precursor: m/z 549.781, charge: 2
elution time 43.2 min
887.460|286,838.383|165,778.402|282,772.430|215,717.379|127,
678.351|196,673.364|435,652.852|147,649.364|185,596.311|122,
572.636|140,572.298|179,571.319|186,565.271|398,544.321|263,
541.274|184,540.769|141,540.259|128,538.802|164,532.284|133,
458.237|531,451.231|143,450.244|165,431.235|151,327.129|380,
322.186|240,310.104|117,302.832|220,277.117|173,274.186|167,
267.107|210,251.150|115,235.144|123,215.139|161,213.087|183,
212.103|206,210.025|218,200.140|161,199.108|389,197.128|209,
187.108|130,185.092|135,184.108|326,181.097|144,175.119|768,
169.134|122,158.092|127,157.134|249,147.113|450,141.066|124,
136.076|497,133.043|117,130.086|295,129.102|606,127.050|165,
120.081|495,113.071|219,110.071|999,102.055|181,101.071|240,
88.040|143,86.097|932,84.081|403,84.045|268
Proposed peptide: (+26)-NADVELQQR (confidence 0.80)
Neutral mass: 1097.547 Da
Peak assignments: 86.097 -> imm. L/I, 175.119 -> y1, 673.364 -> y5, 327.129 -> b3, 184.108 -> a2, 887.460 -> y7, 84.045 -> imm. E-18, 544.321 -> y4, 101.071 -> imm. Q, 113.071 -> a1, 772.430 -> y6, 212.103 -> b2, 541.274 -> precursor-17^2+, 102.055 -> imm. E, 431.235 -> y3, 88.040 -> imm. D, 540.769 -> precursor-18^2+, 158.092 -> y1-17, 141.066 -> b1, 310.104 -> b3-17

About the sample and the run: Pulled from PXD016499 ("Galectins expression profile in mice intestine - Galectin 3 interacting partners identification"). Sample from Mus musculus. Recorded for this sample: strain: C57BL/6; material: jejunum enterocytes. Proteolysis: trypsin. Fragmentation was carried out by HCD.